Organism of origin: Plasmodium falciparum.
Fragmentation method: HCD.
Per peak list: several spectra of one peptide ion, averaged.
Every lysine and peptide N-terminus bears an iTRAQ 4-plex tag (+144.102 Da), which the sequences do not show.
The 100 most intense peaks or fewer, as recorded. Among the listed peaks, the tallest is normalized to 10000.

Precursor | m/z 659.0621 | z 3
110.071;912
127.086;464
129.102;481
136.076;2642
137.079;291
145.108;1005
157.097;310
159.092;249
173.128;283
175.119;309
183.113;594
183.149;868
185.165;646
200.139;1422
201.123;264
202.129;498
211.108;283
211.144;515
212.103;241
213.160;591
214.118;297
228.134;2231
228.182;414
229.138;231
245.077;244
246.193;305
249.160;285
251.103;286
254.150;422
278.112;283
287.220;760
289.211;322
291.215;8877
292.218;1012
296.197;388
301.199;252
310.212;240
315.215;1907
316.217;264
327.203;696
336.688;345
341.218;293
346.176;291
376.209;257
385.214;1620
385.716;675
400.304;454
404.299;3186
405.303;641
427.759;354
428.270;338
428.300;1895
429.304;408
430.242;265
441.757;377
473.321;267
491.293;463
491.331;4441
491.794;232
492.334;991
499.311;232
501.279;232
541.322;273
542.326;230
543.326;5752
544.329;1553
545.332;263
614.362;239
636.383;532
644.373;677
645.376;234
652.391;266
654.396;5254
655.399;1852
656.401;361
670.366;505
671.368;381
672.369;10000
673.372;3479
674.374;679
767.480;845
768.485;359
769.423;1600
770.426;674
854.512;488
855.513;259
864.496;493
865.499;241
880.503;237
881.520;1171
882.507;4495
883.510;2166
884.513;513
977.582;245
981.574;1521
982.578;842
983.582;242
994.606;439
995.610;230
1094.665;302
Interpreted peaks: 291.215 -> y1 +K | 404.299 -> y2 +I | 491.331 -> y3 +S | 654.396 -> y4 +Y | 767.480 -> y5 +I | 881.520 -> y6 +N | 994.606 -> y7 +L | 202.129 -> b1 +G | 315.215 -> b2 +I | 428.300 -> b3 +I | 543.326 -> b4 +D | 672.369 -> b5 +E | 769.423 -> b6 +P | 882.507 -> b7 +I | 981.574 -> b8 +V | 1094.665 -> b9 +L | 473.321 -> y3-H2O | 636.383 -> y4-H2O | 977.582 -> y7-NH3 | 864.496 -> b7-H2O | 287.220 -> a2 | 400.304 -> a3 | 644.373 -> a5 | 854.512 -> a7 | 173.128 -> internal SI-CO | 183.113 -> internal SI-H2O | 183.149 -> internal PI-CO | 185.165 -> internal IV-CO | 200.139 -> internal LN-CO | 201.123 -> internal SI | 211.144 -> internal PI | 213.160 -> internal IV | 228.134 -> internal LN | 245.077 -> internal DE | 251.103 -> internal YS | 310.212 -> internal PIV | 327.203 -> internal VLN | 341.218 -> internal LNI | 136.076 -> Imm-Y | 145.108 -> cleaved tag | 137.079 -> Imm-Y M+1 | 229.138 -> internal LN M+1 | 292.218 -> y1 M+1 | 316.217 -> b2 M+1 | 405.303 -> y2 M+1 | 429.304 -> b3 M+1 | 492.334 -> y3 M+1 | 544.329 -> b4 M+1 | 545.332 -> b4 M+2 | 645.376 -> a5 M+1 | 655.399 -> y4 M+1 | 656.401 -> y4 M+2 | 673.372 -> b5 M+1 | 674.374 -> b5 M+2 | 768.485 -> y5 M+1 | 770.426 -> b6 M+1 | 855.513 -> a7 M+1 | 865.499 -> b7-H2O M+1 | 883.510 -> b7 M+1 | 884.513 -> b7 M+2 | 982.578 -> b8 M+1 | 983.582 -> b8 M+2 | 995.610 -> y7 M+1
Putative IDs:
  GIIDEPIVLNIYSIK [very strong]
Formula: C87[13C]6H155N19[15N]2O25; Matched intensity: 86%; Cleavages seen: 14 of 14